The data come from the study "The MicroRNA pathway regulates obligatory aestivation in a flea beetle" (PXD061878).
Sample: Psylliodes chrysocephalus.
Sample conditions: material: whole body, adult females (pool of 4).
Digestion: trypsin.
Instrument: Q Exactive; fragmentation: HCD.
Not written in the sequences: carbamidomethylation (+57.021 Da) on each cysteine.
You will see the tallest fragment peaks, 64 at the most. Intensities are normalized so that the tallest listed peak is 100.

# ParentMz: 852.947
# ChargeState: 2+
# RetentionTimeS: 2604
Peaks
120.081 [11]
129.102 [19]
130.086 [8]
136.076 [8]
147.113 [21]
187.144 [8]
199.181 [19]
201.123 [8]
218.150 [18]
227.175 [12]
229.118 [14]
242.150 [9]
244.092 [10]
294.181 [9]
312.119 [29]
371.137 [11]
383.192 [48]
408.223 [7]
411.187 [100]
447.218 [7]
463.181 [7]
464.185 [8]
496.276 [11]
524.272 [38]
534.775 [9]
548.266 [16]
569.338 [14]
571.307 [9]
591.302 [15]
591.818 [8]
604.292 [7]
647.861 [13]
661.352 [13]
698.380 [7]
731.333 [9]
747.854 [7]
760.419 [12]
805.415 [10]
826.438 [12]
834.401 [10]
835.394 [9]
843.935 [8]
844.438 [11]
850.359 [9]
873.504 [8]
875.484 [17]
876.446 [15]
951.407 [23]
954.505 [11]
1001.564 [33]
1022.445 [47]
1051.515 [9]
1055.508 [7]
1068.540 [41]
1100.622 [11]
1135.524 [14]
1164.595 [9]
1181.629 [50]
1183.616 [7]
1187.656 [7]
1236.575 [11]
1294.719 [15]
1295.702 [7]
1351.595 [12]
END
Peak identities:
| m/z | ion |
|---|---|
| 147.113 | y1 +K |
| 218.150 | y2 +A |
| 569.338 | y5 +HTL |
| 698.380 | y6 +E |
| 826.438 | y7 +Q |
| 954.505 | y8 +Q |
| 1068.540 | y9 +N |
| 534.775 | y9 2+ |
| 1181.629 | y10 +L |
| 1294.719 | y11 +I |
| 647.861 | y11 2+ |
| 312.119 | b3 +[-17.0265]-QAE |
| 411.187 | b4 +V |
| 524.272 | b5 +I |
| 129.102 | y1-H2O |
| 130.086 | y1-NH3 |
| 201.123 | y2-NH3 |
| 1051.515 | y9-NH3 |
| 1164.595 | y10-NH3 |
| 383.192 | a4 |
| 496.276 | a5 |
| 843.935 | p-H2O 2+ |
| 844.438 | p-NH3 2+ |
| 199.181 | int. IL-CO |
| 227.175 | int. IL |
Putative peptide: [-17.0265]-QAEVILNQQEHTLAK
Confidence: 99%
Other contenders: none found
Formula: C74H121N21O25 | Calculated monoisotopic mass: 1703.8842 Da | Share of listed intensity explained: 54% | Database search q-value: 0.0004 | Source protein: Spectrin beta chain (PSYICH_LOCUS1264, A0A9P0CIG6) | Precursor neutral mass: 1703.879 Da
Likely co-fragmented peptide: LDSDSSVGAIVITGNEK/2 at m/z 852.94, with b2 229.118, y4 447.218, y5 548.266, y6 661.352, y7 760.419, y8 873.504, y10 1001.564, y12 1187.656